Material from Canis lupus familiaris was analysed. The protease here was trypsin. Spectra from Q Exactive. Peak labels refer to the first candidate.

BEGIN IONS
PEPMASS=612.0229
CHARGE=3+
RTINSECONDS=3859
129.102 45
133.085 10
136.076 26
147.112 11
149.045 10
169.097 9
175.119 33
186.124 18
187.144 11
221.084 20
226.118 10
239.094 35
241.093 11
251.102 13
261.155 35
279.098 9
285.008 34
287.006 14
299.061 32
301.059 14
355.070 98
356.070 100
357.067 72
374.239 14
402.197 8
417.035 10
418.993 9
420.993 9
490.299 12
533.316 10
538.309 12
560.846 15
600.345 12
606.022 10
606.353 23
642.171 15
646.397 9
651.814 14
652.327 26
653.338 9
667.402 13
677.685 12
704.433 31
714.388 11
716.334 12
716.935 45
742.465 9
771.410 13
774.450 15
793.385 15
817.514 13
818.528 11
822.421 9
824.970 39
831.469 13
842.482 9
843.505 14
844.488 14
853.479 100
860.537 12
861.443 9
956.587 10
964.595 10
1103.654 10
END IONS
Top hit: unknown